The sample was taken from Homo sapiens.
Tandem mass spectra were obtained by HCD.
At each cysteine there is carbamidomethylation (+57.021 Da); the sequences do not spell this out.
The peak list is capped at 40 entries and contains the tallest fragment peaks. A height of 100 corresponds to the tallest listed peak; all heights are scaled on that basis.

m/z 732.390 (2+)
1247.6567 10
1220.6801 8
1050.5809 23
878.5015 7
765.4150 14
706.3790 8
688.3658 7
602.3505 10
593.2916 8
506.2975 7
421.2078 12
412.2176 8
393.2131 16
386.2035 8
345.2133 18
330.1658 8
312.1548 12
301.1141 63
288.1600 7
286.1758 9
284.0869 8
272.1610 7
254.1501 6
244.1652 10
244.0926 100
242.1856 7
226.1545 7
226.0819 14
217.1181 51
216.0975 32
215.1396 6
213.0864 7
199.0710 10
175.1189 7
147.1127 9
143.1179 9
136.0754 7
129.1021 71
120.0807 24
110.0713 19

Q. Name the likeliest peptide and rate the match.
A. NEGITALYSGLKPT [99%]

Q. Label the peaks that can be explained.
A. b2 244.0926, b3 301.1141, y2 217.1181, a2 216.0975, y10 1050.5809, y3 345.2133, y7 765.4150, b2-18 226.0819, LYSG internal 421.2078, y6 602.3505, b12 1247.6567, ITA internal 286.1758, b3-17 284.0869, y12 1220.6801, LK internal 242.1856, KP internal 226.1545, imm Y 136.0754, y8 878.5015, GIT internal 272.1610, IT internal 215.1396, GIT-18 internal 254.1501

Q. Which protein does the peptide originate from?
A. Mitochondrial ornithine transporter 1 (SLC25A15, Q9Y619), residues 259 to 272.